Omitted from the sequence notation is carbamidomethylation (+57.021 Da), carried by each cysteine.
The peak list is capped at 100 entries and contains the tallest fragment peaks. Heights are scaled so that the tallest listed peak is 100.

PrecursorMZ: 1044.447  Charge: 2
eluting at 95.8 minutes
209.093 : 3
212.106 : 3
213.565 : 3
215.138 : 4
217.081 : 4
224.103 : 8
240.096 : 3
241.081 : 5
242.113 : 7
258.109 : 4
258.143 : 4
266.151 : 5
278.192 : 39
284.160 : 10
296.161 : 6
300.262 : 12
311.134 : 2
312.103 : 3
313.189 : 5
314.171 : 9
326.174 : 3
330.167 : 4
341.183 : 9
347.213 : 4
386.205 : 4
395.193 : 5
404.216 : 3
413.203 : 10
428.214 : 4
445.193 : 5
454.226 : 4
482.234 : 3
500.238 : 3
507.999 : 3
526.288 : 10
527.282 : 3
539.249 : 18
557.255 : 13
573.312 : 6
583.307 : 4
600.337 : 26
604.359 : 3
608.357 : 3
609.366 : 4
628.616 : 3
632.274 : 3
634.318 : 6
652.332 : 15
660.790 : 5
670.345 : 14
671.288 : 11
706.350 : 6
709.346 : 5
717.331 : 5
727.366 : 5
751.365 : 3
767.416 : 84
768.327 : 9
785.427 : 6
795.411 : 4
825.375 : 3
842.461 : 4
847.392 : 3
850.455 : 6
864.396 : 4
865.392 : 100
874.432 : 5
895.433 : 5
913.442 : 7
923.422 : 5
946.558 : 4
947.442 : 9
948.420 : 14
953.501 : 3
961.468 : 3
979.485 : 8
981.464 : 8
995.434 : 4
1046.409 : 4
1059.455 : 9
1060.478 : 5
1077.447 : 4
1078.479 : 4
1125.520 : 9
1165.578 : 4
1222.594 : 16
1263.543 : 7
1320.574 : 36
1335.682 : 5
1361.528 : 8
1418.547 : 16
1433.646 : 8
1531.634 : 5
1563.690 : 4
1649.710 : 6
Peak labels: [(217.081, "internal SE"), (224.103, "b3-H2O"), (242.113, "b3"), (266.151, "internal SPV-H2O"), (278.192, "y2"), (284.160, "internal SPV"), (313.189, "a4"), (330.167, "internal SEI"), (341.183, "b4"), (347.213, "y3-H3PO4"), (413.203, "internal PVSE"), (428.214, "b5"), (445.193, "y3"), (526.288, "internal PVSEI"), (539.249, "b6-H2O"), (557.255, "b6"), (573.312, "y5-H3PO4"), (583.307, "internal PVSEIG"), (632.274, "y10-H3PO4^2"), (652.332, "b7-H2O"), (660.790, "y11-H3PO4^2"), (670.345, "b7"), (671.288, "y5"), (709.346, "b8-H2O"), (717.331, "y12-H3PO4^2"), (727.366, "b8"), (767.416, "y7-H3PO4"), (768.327, "y6"), (825.375, "y14-H3PO4^2"), (847.392, "y7-H2O"), (865.392, "y7"), (895.433, "b9-H2O"), (913.442, "b9"), (923.422, "y16-H3PO4^2"), (948.420, "y8-H3PO4"), (1046.409, "y8"), (1125.520, "b11-H3PO4"), (1222.594, "b12-H3PO4"), (1263.543, "y10-H3PO4"), (1320.574, "b12"), (1361.528, "y10"), (1418.547, "y11"), (1433.646, "y12-H3PO4"), (1531.634, "y12"), (1649.710, "y14-H3PO4")]
First choice: GSPVSEIGWET[+79.9663]PPPES[+79.9663]PR[+6.0201] (confidence 0.99)
Modifications: phosphorylation on T11, phosphorylation on S16 and a heavy SILAC label on R18
Elemental formula: C79[13C]6H130N22O35P2
Calculated mass: 2086.8745 Da
Cleavages seen: 13 of 17
Source protein: Beta-1-syntrophin (SNTB1, Q13884)
Order not shown by the fragments: G1-P3, P14-E15, P17-R18

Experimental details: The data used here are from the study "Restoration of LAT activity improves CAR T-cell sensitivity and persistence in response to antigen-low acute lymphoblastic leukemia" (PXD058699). The biological material was derived from Homo sapiens. The proteins were cleaved with trypsin. Instrument = Q Exactive HF-X; fragmentation = HCD.